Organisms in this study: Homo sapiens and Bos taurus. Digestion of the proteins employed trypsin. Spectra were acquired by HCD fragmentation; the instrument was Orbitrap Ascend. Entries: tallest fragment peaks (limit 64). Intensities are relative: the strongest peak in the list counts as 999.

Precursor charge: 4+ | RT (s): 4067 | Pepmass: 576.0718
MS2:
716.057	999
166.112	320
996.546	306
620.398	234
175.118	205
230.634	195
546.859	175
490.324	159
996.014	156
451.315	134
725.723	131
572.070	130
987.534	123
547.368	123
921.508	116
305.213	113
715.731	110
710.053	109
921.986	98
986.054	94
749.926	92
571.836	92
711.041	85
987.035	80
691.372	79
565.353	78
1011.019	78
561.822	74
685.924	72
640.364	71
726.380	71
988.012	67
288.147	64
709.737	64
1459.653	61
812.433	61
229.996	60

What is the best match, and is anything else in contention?
(tmtpro)-LK(tmtpro)EIFMQVEDERR, 99%

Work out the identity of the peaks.
166.11 -> y2 2+; 175.12 -> y1; 230.63 -> y3 2+; 288.15 -> y4 2+; 305.21 -> whole tag; 490.32 -> b3 2+; 546.86 -> b4 2+; 620.40 -> b5 2+; 685.92 -> b6 2+; 709.74 -> b12 3+; 921.51 -> b10 2+; 986.05 -> b11 2+

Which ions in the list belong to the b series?
b3, b4, b5, b6, b10, b11 and b12.